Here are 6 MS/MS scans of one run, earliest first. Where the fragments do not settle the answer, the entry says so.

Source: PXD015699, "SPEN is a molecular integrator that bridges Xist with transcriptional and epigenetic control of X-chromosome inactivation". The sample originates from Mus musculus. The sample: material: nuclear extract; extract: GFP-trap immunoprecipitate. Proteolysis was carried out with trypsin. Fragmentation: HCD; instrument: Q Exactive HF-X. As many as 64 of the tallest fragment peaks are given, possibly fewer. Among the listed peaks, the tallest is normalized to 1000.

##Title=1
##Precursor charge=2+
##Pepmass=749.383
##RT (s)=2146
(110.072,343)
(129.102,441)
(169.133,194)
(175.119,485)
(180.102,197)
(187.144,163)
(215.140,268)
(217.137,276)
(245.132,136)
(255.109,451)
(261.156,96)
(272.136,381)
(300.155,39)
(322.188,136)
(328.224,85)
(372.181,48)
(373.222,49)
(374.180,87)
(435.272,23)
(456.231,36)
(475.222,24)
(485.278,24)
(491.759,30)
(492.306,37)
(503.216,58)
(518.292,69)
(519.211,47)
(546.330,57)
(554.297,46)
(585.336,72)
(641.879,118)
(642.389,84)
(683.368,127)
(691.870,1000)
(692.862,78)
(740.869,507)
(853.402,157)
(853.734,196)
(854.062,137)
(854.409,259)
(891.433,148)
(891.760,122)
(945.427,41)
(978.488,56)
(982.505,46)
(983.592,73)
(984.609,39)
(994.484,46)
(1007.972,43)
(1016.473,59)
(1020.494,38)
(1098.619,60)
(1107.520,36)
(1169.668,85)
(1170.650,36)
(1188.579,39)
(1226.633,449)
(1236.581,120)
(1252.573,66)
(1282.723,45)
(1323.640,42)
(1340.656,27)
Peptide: DRPFKPYNFSAR
Certainty: 90%
Could also be: none
Monoisotopic mass: 1496.7524 Da
Protein match: Phenylalanine--tRNA ligase alpha subunit (Farsa, Q8C0C7)
Organism: Mus musculus
Fragment assignments:
* 175.119 = y1
* 255.109 = b2-17
* 272.136 = b2
* 373.222 = int PFK
* 491.759 = y8^2
* 691.870 = y11^2
* 740.869 = precursor-17^2
* 854.409 = y7
* 982.505 = y8
* 1226.633 = y10
* 1323.640 = b11

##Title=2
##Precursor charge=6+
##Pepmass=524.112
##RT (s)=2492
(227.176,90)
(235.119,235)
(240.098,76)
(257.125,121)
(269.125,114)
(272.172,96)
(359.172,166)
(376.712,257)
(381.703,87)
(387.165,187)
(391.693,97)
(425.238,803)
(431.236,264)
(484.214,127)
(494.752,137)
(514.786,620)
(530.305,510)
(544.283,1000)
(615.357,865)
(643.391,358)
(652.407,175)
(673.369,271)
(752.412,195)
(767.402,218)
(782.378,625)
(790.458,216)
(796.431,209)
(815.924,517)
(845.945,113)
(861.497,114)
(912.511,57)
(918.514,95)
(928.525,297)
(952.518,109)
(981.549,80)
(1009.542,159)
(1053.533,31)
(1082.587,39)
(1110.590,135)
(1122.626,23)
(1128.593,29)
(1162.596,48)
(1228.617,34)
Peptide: GTQTGGVEQTRLPAIPTNRPSEPHAQLQR
Certainty: 90%
Could also be: none
Monoisotopic mass: 3138.6283 Da
Protein match: Msx2-interacting protein (Spen, Q62504)
Organism: Mus musculus
Fragment assignments:
* 235.119 = int PH
* 269.125 = b3-18
* 376.712 = y6^2
* 425.238 = y7^2
* 484.214 = b6-18
* 544.283 = y14^3
* 615.357 = y5
* 752.412 = y6
* 767.402 = y13^2
* 815.924 = y14^2
* 845.945 = b17-17^2
* 1082.587 = y19-17^2
* 1162.596 = y10
* 1228.617 = b12
Likely interfering peptide: QGAFLVNAAR/2 at m/z 523.79, with b3 257.125, y4 431.236, y5 530.305, y6 643.391, y7 790.458, y8 861.497, y9 918.514

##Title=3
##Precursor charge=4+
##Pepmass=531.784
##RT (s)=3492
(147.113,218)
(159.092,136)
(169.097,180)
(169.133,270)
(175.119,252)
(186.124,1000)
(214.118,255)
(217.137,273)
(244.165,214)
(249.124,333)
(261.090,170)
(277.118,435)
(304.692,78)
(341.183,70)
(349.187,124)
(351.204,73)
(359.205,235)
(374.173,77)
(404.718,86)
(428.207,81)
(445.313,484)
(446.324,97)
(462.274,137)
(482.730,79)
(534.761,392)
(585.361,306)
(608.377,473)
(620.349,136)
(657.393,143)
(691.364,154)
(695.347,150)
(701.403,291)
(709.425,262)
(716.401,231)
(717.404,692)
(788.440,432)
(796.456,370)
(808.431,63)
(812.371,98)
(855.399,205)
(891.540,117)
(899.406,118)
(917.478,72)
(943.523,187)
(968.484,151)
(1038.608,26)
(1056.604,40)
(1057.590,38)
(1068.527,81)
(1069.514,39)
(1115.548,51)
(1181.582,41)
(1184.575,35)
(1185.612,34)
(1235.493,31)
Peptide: NVTKDHIMEIFSTYGKIK
Certainty: 99%
Could also be: none
Monoisotopic mass: 2123.1085 Da
Protein match: RNA-binding protein with serine-rich domain 1 (Rnps1, Q99M28)
Organism: Mus musculus
Fragment assignments:
* 147.113 = y1
* 186.124 = a2
* 214.118 = b2
* 304.692 = y5^2
* 349.187 = int YGK
* 374.173 = int IME
* 404.718 = b7^2
* 445.313 = y4
* 462.274 = int YGKI
* 534.761 = b9^2
* 608.377 = y5
* 695.347 = b6
* 709.425 = y6
* 796.456 = y7
* 808.431 = b7
* 943.523 = y8
* 1038.608 = y9-18
* 1056.604 = y9

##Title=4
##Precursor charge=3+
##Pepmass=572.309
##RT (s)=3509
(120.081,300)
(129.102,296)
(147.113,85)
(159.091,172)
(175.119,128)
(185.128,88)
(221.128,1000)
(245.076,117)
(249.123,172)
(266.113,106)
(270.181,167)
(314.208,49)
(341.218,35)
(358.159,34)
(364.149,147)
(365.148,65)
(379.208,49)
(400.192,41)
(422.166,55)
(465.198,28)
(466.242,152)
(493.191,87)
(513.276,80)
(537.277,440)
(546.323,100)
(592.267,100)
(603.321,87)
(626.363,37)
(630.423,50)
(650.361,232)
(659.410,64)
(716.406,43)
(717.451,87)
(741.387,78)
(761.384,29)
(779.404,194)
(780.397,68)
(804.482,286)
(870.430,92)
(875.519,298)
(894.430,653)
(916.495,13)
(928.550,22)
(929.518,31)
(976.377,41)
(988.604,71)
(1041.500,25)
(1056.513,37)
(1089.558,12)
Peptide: RQDLIDEWIAKEAK
Certainty: 90%
Could also be: none
Monoisotopic mass: 1713.9050 Da
Protein match: Histone acetyltransferase KAT7 (Kat7, Q5SVQ0)
Organism: Mus musculus
Fragment assignments:
* 129.102 = y1-18
* 147.113 = y1
* 159.091 = Imm-W
* 400.192 = b3
* 513.276 = b4
* 546.323 = y5
* 626.363 = b5
* 659.410 = y6
* 741.387 = b6
* 870.430 = b7
* 1056.513 = b8
* 1089.558 = y9
Likely interfering peptide: TFDEIASGFR/2 at m/z 571.78, with y1 175.119, b2 249.123, b3 364.149, y3 379.208, y4 466.242, b4 493.191, y5 537.277, y6 650.361, y7 779.404, y8 894.430, y9 1041.500

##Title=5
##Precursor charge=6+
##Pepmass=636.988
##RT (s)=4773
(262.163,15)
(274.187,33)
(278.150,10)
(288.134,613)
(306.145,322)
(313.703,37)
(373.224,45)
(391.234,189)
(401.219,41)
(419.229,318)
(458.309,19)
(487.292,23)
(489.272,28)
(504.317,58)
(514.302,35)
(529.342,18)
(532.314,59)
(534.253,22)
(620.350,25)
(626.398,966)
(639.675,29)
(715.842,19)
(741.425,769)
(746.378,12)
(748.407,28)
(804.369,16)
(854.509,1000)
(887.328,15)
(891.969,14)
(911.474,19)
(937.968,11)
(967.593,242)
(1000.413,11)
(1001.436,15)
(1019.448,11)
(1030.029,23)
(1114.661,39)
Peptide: LADIIHHWNANRLDLFEISQPTEDLEFHGVMR
Certainty: 60%
Could also be: none
Fragment assignments:
* 715.842 = y12^2
* 746.378 = y6
* 891.969 = b15^2
* 1030.029 = b17^2

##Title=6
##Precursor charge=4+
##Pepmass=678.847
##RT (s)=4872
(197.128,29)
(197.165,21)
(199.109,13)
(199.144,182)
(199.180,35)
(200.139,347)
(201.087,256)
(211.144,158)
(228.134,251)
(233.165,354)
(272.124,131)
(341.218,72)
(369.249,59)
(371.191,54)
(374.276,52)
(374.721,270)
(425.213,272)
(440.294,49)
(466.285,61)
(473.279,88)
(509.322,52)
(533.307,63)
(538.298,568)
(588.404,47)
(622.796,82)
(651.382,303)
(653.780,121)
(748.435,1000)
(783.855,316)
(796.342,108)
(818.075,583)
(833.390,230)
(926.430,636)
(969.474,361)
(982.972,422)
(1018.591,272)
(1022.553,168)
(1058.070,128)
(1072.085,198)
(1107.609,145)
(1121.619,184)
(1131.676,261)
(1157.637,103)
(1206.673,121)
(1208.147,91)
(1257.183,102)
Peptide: FLTEQMMERREDVWLPLISYR
Certainty: 90%
Could also be: none
Monoisotopic mass: 2711.3564 Da
Protein match: Cohesin subunit SA-1 (Stag1, Q9D3E6)
Organism: Mus musculus
Fragment assignments:
* 211.144 = int LP
* 233.165 = a2
* 374.721 = y6^2
* 425.213 = y3
* 538.298 = y4
* 651.382 = y5
* 748.435 = y6
* 783.855 = b12^2
* 818.075 = y19^3
* 833.390 = b13^2
* 926.430 = b14^2
* 982.972 = b15^2